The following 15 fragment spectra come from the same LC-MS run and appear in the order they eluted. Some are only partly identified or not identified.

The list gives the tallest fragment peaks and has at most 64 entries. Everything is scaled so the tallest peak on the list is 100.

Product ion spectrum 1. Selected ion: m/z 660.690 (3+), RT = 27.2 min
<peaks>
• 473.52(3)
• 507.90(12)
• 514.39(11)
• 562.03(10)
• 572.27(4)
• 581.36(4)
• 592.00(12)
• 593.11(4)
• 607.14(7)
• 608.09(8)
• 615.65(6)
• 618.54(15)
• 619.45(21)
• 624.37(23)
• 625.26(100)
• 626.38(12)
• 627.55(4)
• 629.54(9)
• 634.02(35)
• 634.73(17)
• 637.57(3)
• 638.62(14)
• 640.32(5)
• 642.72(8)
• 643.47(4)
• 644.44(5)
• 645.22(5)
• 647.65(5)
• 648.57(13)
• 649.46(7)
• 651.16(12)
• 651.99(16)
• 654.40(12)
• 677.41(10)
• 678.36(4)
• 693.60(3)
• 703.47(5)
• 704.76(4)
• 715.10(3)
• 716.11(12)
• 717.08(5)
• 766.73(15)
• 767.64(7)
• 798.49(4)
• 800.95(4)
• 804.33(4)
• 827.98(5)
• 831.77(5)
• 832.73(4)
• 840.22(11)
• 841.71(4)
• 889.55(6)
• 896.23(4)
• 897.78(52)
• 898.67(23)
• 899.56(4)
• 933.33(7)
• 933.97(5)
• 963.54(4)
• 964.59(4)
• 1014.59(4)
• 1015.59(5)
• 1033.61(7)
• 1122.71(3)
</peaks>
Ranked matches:
#1 LADFTSNSKPTITEVINK isolated at M+2	0.99
Measured neutral mass: 1979.048 Da (M+2 peak)
Fragment assignments:
  703.47 y6
  1014.59 y9
  507.90 y9^2
  716.11 y13^2
  766.73 y14^2
  840.22 y15^2
  897.78 y16^2
  964.59 b9
  638.62 b12^2
  798.49 y7-H2O
  629.54 b12-H2O^2
  654.40 p-H2O^3

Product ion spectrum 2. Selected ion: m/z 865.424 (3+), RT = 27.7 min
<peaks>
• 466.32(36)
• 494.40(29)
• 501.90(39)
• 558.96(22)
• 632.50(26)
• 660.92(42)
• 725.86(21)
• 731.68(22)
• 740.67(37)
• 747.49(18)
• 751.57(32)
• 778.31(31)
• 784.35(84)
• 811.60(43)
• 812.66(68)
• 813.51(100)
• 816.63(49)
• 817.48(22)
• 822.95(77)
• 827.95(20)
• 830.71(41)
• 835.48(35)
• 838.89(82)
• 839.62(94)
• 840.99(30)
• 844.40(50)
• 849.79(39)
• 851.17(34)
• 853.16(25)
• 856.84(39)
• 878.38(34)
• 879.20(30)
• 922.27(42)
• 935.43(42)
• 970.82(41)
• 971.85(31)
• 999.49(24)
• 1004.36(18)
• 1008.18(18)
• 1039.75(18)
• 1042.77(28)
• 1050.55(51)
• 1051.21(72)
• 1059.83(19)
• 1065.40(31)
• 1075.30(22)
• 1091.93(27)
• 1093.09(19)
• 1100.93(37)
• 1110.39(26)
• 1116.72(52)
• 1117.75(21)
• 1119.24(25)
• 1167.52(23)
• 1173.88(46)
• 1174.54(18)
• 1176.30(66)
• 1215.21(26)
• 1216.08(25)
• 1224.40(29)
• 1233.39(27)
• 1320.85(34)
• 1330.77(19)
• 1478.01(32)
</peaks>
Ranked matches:
#1 KDIHC(cam)AISN(deam)SFGFGGHNATLAFTK	0.60
#2 KDIHC(cam)AISNSFGFGGHNATLAFTK isolated at M+1	0.20
#3 KDIHC(cam)AISNSFGFGGHN(deam)ATLAFTK	0.05
The extra dalton could be deamidation or an isotope peak.
Measured neutral mass: 2593.250 Da
Fragment assignments under the best match:
  466.32 y4
  751.57 y7
  1059.83 y10
  1116.72 y11
  558.96 y11^2
  632.50 y12^2
  1320.85 y13
  660.92 y13^2
  778.31 y15^2
  835.48 y16^2
  935.43 y18^2
  1051.21 y20^2
  1176.30 y22^2
  822.95 y23^3
  494.40 b4
  1065.40 b20^2
  1100.93 b21^2
  1174.54 b22^2
  999.49 b19-H2O^2
  1117.75 y11+i

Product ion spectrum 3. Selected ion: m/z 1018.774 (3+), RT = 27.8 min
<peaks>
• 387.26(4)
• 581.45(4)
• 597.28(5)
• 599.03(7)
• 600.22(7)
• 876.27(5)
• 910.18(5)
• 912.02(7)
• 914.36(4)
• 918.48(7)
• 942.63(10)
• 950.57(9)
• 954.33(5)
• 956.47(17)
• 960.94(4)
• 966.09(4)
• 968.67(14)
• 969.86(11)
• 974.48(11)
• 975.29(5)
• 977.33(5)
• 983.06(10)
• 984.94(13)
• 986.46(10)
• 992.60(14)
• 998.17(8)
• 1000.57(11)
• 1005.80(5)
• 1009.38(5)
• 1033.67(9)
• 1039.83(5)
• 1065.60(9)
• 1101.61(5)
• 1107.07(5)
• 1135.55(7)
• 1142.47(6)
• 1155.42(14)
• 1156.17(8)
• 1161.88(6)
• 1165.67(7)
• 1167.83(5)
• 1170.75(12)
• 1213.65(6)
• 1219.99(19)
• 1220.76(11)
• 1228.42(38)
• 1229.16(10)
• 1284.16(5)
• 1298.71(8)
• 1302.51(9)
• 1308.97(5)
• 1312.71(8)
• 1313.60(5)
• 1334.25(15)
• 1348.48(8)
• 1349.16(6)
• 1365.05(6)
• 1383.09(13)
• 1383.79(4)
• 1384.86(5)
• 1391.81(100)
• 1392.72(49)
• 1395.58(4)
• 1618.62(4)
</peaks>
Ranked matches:
#1 GEGDAGEEDEEIAAEDAAVREPVDPDDPR isolated at M+1	0.99
Measured neutral mass: 3053.300 Da (M+1 peak)
Fragment assignments:
  387.26 y3
  876.27 y16^2
  912.02 y17^2
  968.67 y18^2
  1155.42 y21^2
  1219.99 y22^2
  1284.16 y23^2
  1312.71 y24^2
  956.47 y27^3
  1302.51 b13
  1170.75 b23^2
  1228.42 b24^2
  1334.25 b26^2
  1391.81 b27^2
  950.57 y27-H2O^3

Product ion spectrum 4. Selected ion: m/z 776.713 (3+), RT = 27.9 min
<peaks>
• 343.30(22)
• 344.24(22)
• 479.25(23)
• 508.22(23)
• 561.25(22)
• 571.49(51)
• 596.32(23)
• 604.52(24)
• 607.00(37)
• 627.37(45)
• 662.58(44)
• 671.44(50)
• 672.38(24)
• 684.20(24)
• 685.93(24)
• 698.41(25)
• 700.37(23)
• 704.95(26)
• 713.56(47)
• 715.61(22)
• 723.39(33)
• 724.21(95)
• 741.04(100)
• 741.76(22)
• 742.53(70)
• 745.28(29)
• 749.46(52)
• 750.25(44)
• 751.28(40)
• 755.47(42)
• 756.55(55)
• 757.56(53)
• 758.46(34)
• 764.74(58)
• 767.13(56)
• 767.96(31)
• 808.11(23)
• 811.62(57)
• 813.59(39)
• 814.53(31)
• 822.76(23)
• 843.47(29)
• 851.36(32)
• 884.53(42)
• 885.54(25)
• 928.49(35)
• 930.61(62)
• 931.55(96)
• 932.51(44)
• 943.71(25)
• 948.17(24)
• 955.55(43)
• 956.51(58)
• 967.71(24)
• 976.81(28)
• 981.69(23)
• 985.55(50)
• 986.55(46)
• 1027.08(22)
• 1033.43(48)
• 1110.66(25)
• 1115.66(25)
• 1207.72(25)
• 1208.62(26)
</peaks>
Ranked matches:
#1 VNVEGQSEINAAEGDGPVNALDK isolated at M+2	0.90
Measured neutral mass: 2327.117 Da (M+2 peak)
Fragment assignments:
  756.55 y7
  813.59 y8
  928.49 y9
  985.55 y10
  685.93 y14^2
  742.53 y15^2
  627.37 b6
  843.47 b8
  956.51 b9
  571.49 b11^2
  607.00 b12^2
  671.44 b13^2
  976.81 b20^2
  1033.43 b21^2
  662.58 b13-H2O^2
  967.71 b20-H2O^2 or y10-H2O

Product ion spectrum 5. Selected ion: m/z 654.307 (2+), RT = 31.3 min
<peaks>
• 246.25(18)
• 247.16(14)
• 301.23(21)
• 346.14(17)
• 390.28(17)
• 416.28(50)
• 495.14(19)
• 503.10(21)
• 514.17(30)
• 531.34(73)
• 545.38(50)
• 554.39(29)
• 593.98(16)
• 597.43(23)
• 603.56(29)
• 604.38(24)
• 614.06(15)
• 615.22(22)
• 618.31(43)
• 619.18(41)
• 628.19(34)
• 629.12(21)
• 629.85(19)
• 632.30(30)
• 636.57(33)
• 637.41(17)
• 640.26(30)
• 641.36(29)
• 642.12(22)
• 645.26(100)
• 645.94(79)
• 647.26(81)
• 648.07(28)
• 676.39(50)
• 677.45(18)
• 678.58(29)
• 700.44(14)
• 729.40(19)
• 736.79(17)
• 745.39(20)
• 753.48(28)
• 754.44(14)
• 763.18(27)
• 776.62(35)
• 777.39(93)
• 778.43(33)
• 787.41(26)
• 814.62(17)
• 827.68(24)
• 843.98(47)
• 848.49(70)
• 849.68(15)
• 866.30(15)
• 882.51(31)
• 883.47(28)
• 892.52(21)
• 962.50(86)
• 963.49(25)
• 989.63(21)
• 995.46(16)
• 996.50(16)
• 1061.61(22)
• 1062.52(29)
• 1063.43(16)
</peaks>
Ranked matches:
#1 N(deam)MVNATMEGLAR	0.95
Measured neutral mass: 1306.599 Da
Fragment assignments:
  246.25 y2
  416.28 y4
  545.38 y5
  676.39 y6
  777.39 y7
  848.49 y8
  962.50 y9
  1061.61 y10
  247.16 b2
  346.14 b3
  632.30 b6
  892.52 b8
  1062.52 b10
  514.17 b5-NH3
  615.22 b6-NH3
  745.39 b7-H2O
  531.34 b5 or y10^2
  645.26 p-H2O^2
  677.45 y6+i
  778.43 y7+i
  849.68 y8+i
  963.49 y9+i
  1063.43 b10+i

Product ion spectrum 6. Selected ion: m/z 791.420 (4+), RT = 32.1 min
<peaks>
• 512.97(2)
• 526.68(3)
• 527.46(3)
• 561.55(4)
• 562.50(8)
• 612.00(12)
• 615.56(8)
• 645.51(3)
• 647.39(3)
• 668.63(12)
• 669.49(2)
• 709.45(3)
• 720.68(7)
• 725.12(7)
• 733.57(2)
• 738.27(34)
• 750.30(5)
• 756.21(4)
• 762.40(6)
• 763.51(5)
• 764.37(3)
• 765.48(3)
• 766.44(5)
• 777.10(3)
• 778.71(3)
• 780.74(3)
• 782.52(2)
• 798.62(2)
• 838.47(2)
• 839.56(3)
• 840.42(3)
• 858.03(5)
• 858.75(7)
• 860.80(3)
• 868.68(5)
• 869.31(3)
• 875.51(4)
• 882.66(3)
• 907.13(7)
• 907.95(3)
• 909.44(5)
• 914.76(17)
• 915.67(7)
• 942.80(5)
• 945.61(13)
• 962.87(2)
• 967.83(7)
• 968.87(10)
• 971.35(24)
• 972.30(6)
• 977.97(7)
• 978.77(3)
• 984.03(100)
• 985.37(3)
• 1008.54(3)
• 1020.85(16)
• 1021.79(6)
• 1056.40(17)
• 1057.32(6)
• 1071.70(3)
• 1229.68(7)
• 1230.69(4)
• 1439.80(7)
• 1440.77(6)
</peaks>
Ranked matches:
#1 TLNDDKN(deam)IHAVLIFKPLPEQLDEEEIK	0.55
#2 TLN(deam)DDKNIHAVLIFKPLPEQLDEEEIK	0.35
These differ only in where the modification sits.
Measured neutral mass: 3161.651 Da
Fragment assignments under the best match:
  647.39 y5
  762.40 y6
  875.51 y7
  1229.68 y10
  615.56 y10^2
  1439.80 y12
  858.03 y14^2
  914.76 y15^2
  971.35 y16^2
  1020.85 y17^2
  1056.40 y18^2
  945.61 y24^3
  562.50 b10^2
  612.00 b11^2
  668.63 b12^2
  725.12 b13^2
  798.62 b14^2
  967.83 b17^2
  968.87 b25^3
  1230.69 y10+i
  1440.77 y12+i

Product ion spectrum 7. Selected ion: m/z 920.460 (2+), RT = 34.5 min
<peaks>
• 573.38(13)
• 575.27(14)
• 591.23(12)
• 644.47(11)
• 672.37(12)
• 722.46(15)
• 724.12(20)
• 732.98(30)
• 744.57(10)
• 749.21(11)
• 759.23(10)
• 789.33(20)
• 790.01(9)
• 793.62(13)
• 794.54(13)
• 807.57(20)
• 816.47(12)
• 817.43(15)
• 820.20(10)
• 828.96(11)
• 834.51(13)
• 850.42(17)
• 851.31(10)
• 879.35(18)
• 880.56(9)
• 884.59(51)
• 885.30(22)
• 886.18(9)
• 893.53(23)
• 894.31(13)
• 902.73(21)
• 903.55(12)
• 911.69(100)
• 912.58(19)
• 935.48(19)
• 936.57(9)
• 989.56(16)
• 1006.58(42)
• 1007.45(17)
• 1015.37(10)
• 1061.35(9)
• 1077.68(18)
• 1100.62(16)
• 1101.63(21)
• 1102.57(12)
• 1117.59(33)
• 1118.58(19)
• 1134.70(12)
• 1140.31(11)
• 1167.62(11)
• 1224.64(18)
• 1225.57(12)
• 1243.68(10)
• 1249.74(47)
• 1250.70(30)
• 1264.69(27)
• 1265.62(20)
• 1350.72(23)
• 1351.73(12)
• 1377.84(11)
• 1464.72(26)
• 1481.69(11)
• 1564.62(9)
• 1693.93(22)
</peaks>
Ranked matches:
#1 DFLNTN(deam)GAAQYADVLVK	0.98
Measured neutral mass: 1838.905 Da
Fragment assignments:
  644.47 y6
  807.57 y7
  935.48 y8
  1006.58 y9
  1077.68 y10
  1134.70 y11
  1249.74 y12
  1350.72 y13
  732.98 y14^2
  591.23 b5
  834.51 b8
  1481.69 b14
  1693.93 b16
  989.56 y9-NH3
  1117.59 y11-NH3
  816.47 b8-H2O
  817.43 b8-NH3
  1015.37 b10-H2O
  573.38 y5 or b5-H2O
  1464.72 y14 or b14-NH3
  911.69 p-H2O^2
  936.57 y8+i
  1007.45 y9+i
  1118.58 y11-NH3+i
  1250.70 y12+i
  1351.73 y13+i

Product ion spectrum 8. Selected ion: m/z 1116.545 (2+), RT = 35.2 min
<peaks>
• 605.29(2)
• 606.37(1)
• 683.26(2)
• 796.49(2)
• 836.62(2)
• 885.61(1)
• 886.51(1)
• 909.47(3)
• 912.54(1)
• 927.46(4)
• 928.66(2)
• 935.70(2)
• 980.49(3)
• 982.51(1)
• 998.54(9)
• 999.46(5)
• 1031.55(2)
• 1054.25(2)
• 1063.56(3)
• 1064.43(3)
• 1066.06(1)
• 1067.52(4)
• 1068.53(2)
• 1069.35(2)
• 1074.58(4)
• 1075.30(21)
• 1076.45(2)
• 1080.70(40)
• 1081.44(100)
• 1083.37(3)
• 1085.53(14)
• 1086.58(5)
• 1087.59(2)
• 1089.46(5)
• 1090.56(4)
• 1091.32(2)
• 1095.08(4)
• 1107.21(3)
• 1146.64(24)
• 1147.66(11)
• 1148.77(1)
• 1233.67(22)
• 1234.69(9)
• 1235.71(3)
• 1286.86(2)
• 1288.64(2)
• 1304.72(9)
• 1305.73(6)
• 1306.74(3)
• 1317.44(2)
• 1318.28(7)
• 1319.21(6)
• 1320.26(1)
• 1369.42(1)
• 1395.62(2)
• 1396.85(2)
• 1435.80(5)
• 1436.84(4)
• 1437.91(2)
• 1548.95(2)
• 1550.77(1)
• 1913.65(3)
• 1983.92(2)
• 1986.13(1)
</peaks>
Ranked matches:
#1 GYSMIMLMASPNVSSTELATK isolated at M+1	0.90
Measured neutral mass: 2231.075 Da (M+1 peak)
Fragment assignments:
  836.62 y8
  1146.64 y11
  1233.67 y12
  1304.72 y13
  1435.80 y14
  1548.95 y15
  927.46 b8
  998.54 b9
  1085.53 b10
  1395.62 b13
  1983.92 b19
  1031.55 y10-H2O
  909.47 b8-H2O
  980.49 b9-H2O
  1067.52 b10-H2O
  1107.21 p-H2O^2
  999.46 b9+i
  1086.58 b10+i
  1147.66 y11+i
  1234.69 y12+i
  1305.73 y13+i
  1436.84 y14+i

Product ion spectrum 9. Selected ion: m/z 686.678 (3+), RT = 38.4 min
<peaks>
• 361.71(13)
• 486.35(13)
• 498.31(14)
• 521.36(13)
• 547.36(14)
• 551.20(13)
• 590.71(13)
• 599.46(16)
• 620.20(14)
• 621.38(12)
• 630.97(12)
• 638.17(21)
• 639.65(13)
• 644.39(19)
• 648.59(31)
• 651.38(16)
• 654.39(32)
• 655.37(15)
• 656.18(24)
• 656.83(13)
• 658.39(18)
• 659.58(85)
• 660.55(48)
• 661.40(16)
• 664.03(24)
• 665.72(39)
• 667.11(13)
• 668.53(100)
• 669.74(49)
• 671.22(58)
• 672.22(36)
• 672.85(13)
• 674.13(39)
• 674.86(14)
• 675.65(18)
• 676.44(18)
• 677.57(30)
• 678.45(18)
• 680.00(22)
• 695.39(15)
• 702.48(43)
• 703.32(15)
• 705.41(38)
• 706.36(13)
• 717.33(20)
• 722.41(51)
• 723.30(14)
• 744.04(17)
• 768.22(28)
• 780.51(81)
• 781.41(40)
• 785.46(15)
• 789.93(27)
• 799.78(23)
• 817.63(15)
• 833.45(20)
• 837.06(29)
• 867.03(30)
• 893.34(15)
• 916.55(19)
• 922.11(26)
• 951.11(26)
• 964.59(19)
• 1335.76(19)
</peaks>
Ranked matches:
#1 GVDLIGVYFHSFPFTSDR isolated at M+1	0.99
Measured neutral mass: 2057.012 Da (M+1 peak)
Fragment assignments:
  722.41 y6
  361.71 y6^2
  547.36 y9^2
  702.48 y11^2
  780.51 y13^2
  837.06 y14^2
  893.34 y15^2
  951.11 y16^2
  498.31 b5
  654.39 b7
  817.63 b8
  964.59 b9
  551.20 b10^2
  1335.76 b12
  668.53 b12^2
  717.33 b13^2
  659.58 b12-H2O^2
  655.37 b7+i
  723.30 y6+i

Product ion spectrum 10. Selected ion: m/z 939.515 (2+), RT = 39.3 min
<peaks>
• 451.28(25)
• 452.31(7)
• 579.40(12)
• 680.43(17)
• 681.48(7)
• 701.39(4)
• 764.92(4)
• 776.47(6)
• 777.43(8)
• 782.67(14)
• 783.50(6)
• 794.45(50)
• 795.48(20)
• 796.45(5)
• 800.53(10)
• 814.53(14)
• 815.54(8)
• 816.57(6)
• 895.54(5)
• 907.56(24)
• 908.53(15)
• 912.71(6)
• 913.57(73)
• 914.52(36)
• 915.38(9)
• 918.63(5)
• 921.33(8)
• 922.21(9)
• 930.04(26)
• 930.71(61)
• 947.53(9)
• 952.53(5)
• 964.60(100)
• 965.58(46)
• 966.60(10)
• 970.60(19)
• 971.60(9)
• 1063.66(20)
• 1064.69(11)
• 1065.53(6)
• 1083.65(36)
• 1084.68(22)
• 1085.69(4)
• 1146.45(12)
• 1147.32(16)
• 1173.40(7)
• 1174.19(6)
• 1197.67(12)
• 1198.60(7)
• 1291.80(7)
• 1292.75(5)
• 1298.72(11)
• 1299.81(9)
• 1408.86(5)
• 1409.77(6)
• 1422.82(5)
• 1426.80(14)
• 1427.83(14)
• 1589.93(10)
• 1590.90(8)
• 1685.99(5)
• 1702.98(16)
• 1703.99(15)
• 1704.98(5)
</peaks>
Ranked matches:
#1 VLEIMDLVGLNTQYIR isolated at M+1	0.99
Measured neutral mass: 1877.015 Da (M+1 peak)
Fragment assignments:
  451.28 y3
  579.40 y4
  680.43 y5
  794.45 y6
  907.56 y7
  964.60 y8
  1063.66 y9
  1291.80 y11
  1422.82 y12
  701.39 b6
  814.53 b7
  913.57 b8
  970.60 b9
  1083.65 b10
  1197.67 b11
  1298.72 b12
  1426.80 b13
  1589.93 b14
  1702.98 b15
  776.47 y6-H2O
  777.43 y6-NH3
  947.53 y8-NH3
  895.54 b8-H2O
  952.53 b9-H2O
  1408.86 b13-H2O
  1409.77 b13-NH3
  1685.99 b15-NH3
  930.04 p-H2O^2
  452.31 y3+i
  681.48 y5+i
  795.48 y6+i
  815.54 b7+i
  908.53 y7+i
  914.52 b8+i
  965.58 y8+i
  971.60 b9+i
  1064.69 y9+i
  1084.68 b10+i
  1198.60 b11+i
  1292.75 y11+i
  1299.81 b12+i
  1427.83 b13+i
  1590.90 b14+i
  1703.99 b15+i

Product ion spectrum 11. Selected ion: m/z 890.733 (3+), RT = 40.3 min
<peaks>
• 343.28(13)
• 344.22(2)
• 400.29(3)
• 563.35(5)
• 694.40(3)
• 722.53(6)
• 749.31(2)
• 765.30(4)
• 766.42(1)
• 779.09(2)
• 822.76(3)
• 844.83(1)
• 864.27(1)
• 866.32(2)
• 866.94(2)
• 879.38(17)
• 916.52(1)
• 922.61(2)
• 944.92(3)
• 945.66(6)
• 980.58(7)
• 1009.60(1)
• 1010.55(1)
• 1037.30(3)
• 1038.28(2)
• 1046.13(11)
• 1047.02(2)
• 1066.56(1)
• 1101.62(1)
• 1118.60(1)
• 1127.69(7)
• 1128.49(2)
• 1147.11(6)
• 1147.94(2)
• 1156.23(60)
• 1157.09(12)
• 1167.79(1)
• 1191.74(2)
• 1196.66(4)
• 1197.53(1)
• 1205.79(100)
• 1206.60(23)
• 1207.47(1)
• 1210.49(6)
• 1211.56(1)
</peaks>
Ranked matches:
#1 TSM(ox)SDGWGGSMIGTEFSDIMYGVPK isolated at M+1	0.65
#2 TSMSDGWGGSM(ox)IGTEFSDIMYGVPK isolated at M+1	0.15
These differ only in where the modification sits.
Measured neutral mass: 2669.177 Da (M+1 peak)
Fragment assignments under the best match:
  343.28 y3
  400.29 y4
  563.35 y5
  694.40 y6
  722.53 y13^2
  779.09 y14^2
  944.92 y18^2
  879.38 y16-NH3^2 or y16-H2O^2

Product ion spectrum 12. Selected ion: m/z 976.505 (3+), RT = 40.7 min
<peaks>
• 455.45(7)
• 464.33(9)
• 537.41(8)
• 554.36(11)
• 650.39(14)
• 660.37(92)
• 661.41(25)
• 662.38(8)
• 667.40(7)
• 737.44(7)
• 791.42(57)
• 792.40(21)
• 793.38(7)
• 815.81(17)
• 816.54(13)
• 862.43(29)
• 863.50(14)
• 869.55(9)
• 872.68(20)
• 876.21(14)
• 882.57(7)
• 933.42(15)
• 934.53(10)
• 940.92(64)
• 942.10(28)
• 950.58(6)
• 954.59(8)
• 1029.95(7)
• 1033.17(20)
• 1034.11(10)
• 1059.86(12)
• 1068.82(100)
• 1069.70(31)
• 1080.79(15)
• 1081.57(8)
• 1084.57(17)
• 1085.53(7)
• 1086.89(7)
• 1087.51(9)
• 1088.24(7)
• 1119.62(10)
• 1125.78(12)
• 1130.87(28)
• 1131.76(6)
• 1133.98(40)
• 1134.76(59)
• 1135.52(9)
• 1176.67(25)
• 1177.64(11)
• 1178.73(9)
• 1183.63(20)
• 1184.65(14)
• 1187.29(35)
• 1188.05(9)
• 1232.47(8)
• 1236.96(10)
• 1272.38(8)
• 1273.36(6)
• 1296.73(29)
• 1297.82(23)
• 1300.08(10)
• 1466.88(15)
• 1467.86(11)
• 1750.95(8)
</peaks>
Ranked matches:
#1 GNLVAVLSDGSAVLGLGNIGGEAAMPVMEGK isolated at M+1	0.98
Measured neutral mass: 2926.493 Da (M+1 peak)
Fragment assignments:
  464.33 y4
  660.37 y6
  791.42 y7
  862.43 y8
  933.42 y9
  1119.62 y11
  1176.67 y12
  815.81 y17^2
  872.68 y18^2
  1029.95 y22^2
  1087.51 y23^2
  1130.87 y24^2
  1187.29 y25^2
  1236.96 y26^2
  1272.38 y27^2
  455.45 b5
  554.36 b6
  667.40 b7
  869.55 b9
  1084.57 b12
  1183.63 b13
  1296.73 b14
  1466.88 b16
  1750.95 b19
  876.21 b19^2
  1033.17 b23^2
  1068.82 b24^2
  1133.98 b25^2
  1232.47 b27^2
  537.41 b6-NH3
  650.39 b7-NH3
  737.44 b8-NH3
  1059.86 b24-H2O^2
  661.41 y6+i
  792.40 y7+i
  863.50 y8+i
  934.53 y9+i
  1085.53 b12+i
  1177.64 y12+i
  1184.65 b13+i
  1467.86 b16+i

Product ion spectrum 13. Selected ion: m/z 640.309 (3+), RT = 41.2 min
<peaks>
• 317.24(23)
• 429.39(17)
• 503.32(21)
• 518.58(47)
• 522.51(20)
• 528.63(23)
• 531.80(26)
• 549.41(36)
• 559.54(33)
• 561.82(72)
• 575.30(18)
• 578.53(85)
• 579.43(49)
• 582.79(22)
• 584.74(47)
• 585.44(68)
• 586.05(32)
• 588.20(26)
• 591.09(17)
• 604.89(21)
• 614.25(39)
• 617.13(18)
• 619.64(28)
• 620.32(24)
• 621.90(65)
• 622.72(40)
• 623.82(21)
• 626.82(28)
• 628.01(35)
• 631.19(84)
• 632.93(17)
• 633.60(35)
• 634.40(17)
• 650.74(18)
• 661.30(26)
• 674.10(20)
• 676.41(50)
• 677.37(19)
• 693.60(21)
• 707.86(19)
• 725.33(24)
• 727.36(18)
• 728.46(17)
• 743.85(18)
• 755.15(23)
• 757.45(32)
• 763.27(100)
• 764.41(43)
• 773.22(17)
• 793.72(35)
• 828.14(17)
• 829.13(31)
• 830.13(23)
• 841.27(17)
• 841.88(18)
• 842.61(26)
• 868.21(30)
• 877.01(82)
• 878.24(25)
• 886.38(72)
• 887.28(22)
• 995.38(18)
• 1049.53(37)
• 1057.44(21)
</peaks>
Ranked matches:
#1 DEAIEQAIDAVSDDWLK isolated at M+1	0.75
Measured neutral mass: 1917.905 Da (M+1 peak)
Fragment assignments:
  676.41 y5
  763.27 y6
  617.13 y11^2
  757.45 b7
  578.53 b11^2
  621.90 b12^2
  886.38 b16^2
  429.39 b4 or y3-NH3
  677.37 y5+i
  764.41 y6+i

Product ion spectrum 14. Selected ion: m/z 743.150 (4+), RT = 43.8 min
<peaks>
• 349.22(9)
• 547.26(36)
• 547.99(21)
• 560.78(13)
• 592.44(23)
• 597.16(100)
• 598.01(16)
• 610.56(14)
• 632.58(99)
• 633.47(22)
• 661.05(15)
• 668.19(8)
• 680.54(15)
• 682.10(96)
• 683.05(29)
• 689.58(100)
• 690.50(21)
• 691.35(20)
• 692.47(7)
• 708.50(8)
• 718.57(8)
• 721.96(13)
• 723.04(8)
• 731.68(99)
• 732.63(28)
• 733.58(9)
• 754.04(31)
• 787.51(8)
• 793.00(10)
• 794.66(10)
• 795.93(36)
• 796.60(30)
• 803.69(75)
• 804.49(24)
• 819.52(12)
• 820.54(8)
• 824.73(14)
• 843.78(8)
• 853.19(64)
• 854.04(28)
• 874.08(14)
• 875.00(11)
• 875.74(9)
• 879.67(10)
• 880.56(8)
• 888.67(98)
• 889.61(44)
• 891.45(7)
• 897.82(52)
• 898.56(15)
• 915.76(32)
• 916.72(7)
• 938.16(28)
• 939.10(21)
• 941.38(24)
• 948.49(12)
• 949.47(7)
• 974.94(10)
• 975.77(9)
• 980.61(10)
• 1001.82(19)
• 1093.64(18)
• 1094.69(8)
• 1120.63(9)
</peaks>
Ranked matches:
#1 VPVPTGSLTQLVAVVEGTVTAEQVNEAMK isolated at M+2	0.99
Measured neutral mass: 2968.571 Da (M+2 peak)
Fragment assignments:
  349.22 y3
  592.44 y5
  819.52 y7
  948.49 y8
  1120.63 y10
  560.78 y10^2
  661.05 y12^2
  689.58 y13^2
  754.04 y14^2
  803.69 y15^2
  853.19 y16^2
  888.67 y17^2
  938.16 y18^2
  980.61 b10
  1093.64 b11
  682.10 b14^2
  731.68 b15^2
  795.93 b16^2
  824.73 b17^2
  843.78 y16-H2O^2
  915.76 b19-H2O^2
  949.47 y8+i
  1094.69 b11+i

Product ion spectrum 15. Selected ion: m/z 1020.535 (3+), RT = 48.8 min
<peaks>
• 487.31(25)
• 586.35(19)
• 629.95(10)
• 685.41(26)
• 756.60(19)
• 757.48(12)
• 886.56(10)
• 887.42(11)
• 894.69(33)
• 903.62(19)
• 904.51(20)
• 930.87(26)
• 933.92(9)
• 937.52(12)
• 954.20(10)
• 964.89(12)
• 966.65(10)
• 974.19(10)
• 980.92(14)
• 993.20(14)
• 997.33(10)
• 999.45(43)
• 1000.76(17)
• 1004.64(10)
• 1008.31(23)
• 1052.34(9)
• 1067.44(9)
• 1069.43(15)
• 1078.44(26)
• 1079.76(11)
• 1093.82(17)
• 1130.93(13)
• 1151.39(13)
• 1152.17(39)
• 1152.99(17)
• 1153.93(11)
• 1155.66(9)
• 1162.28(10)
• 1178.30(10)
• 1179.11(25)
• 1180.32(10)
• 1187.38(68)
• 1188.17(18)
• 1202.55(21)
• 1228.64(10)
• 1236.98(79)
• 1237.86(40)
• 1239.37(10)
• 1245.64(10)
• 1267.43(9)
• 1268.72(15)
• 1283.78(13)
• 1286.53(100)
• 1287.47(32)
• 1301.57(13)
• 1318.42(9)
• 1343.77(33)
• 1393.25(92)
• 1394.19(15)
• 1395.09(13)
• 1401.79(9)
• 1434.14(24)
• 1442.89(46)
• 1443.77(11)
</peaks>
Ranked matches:
#1 AEILSEC(cam)PDKLEEELGDLLFAVVNVVR isolated at M+2	0.90
Measured neutral mass: 3058.583 Da (M+2 peak)
Fragment assignments:
  487.31 y4
  586.35 y5
  685.41 y6
  756.60 y7
  903.62 y8
  1079.76 y19^2
  964.89 b17^2
  1187.38 b21^2
  1236.98 b22^2
  1286.53 b23^2
  886.56 y8-NH3
  1283.78 y12-H2O
  757.48 y7+i

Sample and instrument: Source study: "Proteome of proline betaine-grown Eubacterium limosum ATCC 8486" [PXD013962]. In terms of species, the sample is from Eubacterium limosum. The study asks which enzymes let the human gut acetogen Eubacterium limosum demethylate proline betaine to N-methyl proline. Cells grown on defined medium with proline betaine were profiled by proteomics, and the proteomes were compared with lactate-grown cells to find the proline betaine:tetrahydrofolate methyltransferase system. The proteins underwent trypsin digestion. Analysis was carried out on Orbitrap Fusion. The fragment scans are low resolution (about ±0.5 m/z).